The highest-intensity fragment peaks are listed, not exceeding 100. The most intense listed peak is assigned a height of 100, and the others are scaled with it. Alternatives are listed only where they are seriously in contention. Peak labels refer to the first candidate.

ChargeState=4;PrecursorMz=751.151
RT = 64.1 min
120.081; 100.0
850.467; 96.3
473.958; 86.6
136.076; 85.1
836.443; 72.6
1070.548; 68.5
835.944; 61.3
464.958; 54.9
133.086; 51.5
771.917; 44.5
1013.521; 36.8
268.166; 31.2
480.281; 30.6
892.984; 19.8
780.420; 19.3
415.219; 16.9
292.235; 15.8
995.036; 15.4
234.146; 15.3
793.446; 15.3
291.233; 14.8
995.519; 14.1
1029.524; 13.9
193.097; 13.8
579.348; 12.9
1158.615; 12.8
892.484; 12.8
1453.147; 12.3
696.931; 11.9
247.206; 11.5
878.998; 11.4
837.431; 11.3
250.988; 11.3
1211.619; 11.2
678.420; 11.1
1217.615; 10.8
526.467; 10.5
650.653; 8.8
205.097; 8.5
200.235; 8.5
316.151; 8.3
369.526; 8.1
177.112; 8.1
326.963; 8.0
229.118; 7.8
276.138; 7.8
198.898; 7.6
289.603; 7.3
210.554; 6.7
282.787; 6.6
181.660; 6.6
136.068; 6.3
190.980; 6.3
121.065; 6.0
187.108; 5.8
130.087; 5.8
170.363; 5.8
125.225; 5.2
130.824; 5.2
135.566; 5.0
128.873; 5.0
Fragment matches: 120.081: Imm-F, 130.087: y1-NH3, 136.076: Imm-Y, 187.108: b2, 205.097: int FG, 229.118: int VE, 234.146: y2, 268.166: b3-H2O, 316.151: int SVE, 415.219: b4, 480.281: y4, 579.348: y5, 678.420: y6, 771.917: b13++, 793.446: y7, 835.944: b14++, 836.443: b14++ M+1, 850.467: y8, 892.484: b15++, 892.984: b15++ M+1, 995.519: y9-H2O, 1013.521: y9, 1070.548: y10, 1211.619: b21++, 1217.615: y11
Peptide candidates:
1. VSVEVEKPREELFQLFGYGDVVFVSK isolated at M+1	90%
Modified residues: none; Bond coverage: 13 of 25; Protein: Ketohexokinase (KHK, P50053); Residues: 168-193; Observed mass: 3000.575 Da (M+1 peak)

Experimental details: Taxon: Homo sapiens. The digest was prepared with trypsin. Fragmentation: HCD.